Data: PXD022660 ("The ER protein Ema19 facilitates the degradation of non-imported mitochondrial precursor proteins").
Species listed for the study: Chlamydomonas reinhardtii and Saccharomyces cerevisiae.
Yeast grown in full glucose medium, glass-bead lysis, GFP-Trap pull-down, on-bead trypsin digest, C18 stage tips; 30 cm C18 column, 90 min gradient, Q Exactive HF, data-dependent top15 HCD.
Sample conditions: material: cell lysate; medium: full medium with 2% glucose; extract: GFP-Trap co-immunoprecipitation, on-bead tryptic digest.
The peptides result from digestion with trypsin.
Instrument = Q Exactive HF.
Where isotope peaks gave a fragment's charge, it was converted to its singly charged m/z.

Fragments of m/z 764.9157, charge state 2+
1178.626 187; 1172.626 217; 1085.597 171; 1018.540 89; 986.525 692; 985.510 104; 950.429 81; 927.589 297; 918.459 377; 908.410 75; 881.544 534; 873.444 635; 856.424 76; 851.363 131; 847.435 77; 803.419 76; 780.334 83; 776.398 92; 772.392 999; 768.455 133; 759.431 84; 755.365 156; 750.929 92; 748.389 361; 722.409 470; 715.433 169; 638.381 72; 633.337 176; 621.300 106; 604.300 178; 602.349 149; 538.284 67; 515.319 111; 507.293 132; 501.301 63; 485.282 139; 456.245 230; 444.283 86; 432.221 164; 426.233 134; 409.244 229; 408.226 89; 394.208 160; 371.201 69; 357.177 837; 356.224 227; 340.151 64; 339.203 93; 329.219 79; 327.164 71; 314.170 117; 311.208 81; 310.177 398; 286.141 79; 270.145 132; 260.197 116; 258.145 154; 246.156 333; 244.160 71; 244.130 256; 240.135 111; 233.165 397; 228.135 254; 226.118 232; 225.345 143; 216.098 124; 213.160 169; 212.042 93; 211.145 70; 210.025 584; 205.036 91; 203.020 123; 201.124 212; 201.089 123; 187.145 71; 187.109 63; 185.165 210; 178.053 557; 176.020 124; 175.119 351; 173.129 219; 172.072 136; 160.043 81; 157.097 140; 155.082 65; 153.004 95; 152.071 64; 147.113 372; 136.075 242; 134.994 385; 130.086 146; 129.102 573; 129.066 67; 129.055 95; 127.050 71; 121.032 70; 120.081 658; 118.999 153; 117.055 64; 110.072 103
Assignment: VGSLSVITPATANNGK
How sure: 0.90
Mods: none
Calculated monoisotopic mass: 1527.8257 Da
Precursor error: -5.8 ppm
Neutral mass: 1527.817 Da
Stretches of unproven order: V1-G2, P9-A10, T11-A12, N13-G15
Peak assignments: a2 = 129.102; y1-17 = 130.086; y1 = 147.113; b2 = 157.097; y2-17 = 187.109; b3-18 = 226.118; internal GSL-18 = 240.135; b3 = 244.130; internal GSL = 258.145; internal TPA = 270.145; b4-18 = 339.203; b5-18 = 426.233; y4 = 432.221; y6 = 604.300; y8-17 = 755.365; y8 = 772.392; y9-17 = 856.424; y9 = 873.444; y10 = 986.525; y11 = 1085.597; y12 = 1172.626